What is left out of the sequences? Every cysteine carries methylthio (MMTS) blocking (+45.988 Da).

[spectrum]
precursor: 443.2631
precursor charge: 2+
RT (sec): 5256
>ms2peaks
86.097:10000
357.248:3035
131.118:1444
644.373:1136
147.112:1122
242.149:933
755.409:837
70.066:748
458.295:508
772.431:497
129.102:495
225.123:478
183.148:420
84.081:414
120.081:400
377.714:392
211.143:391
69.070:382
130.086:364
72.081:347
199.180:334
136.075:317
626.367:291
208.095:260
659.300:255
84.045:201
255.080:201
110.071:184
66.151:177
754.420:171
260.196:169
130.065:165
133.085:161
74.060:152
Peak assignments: 147.11 is y1+, 260.20 is y2+, 357.25 is y3+, 458.30 is y4+, 644.37 is y5+, 772.43 is y6+, 242.15 is b2+, 129.10 is y1-H2O+, 130.09 is y1-NH3+, 626.37 is y5-H2O+, 754.42 is y6-H2O+, 755.41 is y6-NH3+, 377.71 is y6-H2O++, 225.12 is b2-NH3+, 183.15 is int. PI-CO, 211.14 is int. PI, 70.07 is imm P, 74.06 is imm T, 84.05 is imm Q-NH3, 84.08 is imm K-NH3, 86.10 is imm L/I
Candidates, best first: {"IQWTPIK": 0.99}
Mods: none
Molecular formula: C43H68N10O10
Error: -0.4 ppm
Matched intensity: 83%
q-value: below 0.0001
Protein match: Myosin-5 (MYO5, Q04439)
Position in protein: 454-460
Measured neutral mass: 884.512 Da
Stretches of unproven order: none

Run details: Species sampled: Saccharomyces cerevisiae. Cleaved with trypsin. MS instrument: Q Exactive.